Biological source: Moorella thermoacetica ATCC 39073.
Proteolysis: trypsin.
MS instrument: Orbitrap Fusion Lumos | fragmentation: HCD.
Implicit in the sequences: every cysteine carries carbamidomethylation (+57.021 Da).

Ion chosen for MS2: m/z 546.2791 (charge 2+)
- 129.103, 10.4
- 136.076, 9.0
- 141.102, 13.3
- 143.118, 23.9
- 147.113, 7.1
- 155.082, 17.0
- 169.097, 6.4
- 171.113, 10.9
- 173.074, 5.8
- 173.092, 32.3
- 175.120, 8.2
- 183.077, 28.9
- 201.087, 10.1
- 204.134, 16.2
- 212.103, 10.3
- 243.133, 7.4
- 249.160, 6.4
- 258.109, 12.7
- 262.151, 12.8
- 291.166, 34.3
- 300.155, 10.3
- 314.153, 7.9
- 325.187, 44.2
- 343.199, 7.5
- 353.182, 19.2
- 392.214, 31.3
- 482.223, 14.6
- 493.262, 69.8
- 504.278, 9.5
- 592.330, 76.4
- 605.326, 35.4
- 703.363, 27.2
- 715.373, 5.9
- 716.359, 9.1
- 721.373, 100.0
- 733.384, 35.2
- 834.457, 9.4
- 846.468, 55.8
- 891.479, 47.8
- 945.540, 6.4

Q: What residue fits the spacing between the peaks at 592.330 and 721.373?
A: That is a gap of 129.043, so it matches glutamate (E) (residue mass 129.043).

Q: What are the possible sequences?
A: EAGLEVTTSGK
How sure: 90%

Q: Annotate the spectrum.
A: 129.103 -> y1-H2O | 143.118 -> internal GL-CO | 147.113 -> y1 | 171.113 -> internal GL | 173.092 -> a2 | 183.077 -> b2-H2O | 201.087 -> b2 | 204.134 -> y2 | 243.133 -> internal LE | 258.109 -> b3 | 291.166 -> y3 | 300.155 -> internal GLE | 353.182 -> b4-H2O | 392.214 -> y4 | 482.223 -> b5-H2O | 493.262 -> y5 | 592.330 -> y6 | 703.363 -> y7-H2O | 721.373 -> y7 | 834.457 -> y8 | 891.479 -> y9

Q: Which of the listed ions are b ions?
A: b2 and b3.

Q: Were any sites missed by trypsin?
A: No missed sites.